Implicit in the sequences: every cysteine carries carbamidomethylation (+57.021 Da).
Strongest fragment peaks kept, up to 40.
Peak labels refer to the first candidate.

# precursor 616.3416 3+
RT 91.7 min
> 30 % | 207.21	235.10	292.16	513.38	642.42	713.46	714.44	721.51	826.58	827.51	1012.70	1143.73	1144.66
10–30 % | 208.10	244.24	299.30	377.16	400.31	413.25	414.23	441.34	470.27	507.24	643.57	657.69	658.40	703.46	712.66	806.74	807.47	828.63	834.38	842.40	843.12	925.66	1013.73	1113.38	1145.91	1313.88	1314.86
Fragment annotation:
244.24 → y2 +PK
400.31 → y3 +R
513.38 → y4 +I
642.42 → y5 +E
713.46 → y6 +A
826.58 → y7 +L
925.66 → y8 +V
1012.70 → y9 +S
507.24 → y9²⁺
1143.73 → y10 +M
1313.88 → y12 +GL
657.69 → y12²⁺
721.51 → y13²⁺ +Q
806.74 → y15²⁺ +GL
235.10 → b2 +YA
292.16 → b3 +G
703.46 → b7
834.38 → b8 +M
712.66 → y13-H2O²⁺
658.40 → b13-H2O²⁺
207.21 → a2
643.57 → y5 iso1
714.44 → y6 iso1
827.51 → y7 iso1
1013.73 → y9 iso1
1144.66 → y10 iso1
Ranking:
1) YAGLQGLMSVLAEIRPK with an M+1 precursor [50%]
2) YAGLQ(+0.98)GLMSVLAEIRPK [10%]

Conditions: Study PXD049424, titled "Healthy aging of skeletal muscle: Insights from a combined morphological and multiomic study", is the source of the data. Sample source (organism): Homo sapiens. Conditions of this sample: material: skeletal muscle biopsy; clinical group: healthy (no neuromuscular disorder); extract: whole tissue protein lysate, tryptic digest. Digestion was done with trypsin. Acquired on Orbitrap Fusion Lumos with HCD. Fragment m/z values are accurate only to about 0.5.